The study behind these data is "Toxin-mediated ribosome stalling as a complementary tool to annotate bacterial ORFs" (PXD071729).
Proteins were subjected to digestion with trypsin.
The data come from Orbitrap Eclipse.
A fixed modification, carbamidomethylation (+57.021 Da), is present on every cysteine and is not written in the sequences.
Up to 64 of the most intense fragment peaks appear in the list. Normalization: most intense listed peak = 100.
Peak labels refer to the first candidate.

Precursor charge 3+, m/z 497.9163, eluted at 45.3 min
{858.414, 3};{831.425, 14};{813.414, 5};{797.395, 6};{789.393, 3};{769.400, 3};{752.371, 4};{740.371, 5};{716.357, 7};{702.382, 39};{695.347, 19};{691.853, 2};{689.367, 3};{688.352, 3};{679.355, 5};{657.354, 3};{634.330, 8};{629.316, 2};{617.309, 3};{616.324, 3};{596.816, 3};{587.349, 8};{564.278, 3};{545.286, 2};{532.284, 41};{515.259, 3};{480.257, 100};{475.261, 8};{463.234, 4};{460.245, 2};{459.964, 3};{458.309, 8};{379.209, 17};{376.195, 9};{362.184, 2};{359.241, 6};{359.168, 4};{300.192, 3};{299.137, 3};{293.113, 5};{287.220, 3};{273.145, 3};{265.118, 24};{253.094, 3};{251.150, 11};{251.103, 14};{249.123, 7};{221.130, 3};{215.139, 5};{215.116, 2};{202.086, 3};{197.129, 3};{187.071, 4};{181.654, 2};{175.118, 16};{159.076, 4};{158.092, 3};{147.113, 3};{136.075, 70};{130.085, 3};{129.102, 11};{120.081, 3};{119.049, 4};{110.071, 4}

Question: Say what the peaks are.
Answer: imm. H 110.071 | imm. Y 136.075 | y1-NH3 158.092 | int. SA 159.076 | y1 175.118 | b2 251.150 | b5-H2O++ 273.145 | y3-NH3 359.168 | b3-NH3 362.184 | y3 376.195 | b3 379.209 | y4 475.261 | y5-NH3 515.259 | y5 532.284 | b5-H2O 545.286 | b6-H2O 616.324 | b6-NH3 617.309 | b6 634.330 | y6 695.347 | a7 769.400 | b7 797.395 | y7 858.414

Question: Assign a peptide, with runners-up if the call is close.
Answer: LHQPSAYYGVNSR
Probability: 99%
Alternative assignments: nothing close

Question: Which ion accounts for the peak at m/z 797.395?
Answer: Ion: b7. m/z: 797.395. Corresponds to the first 7 residues (LHQPSAY), charge 1+.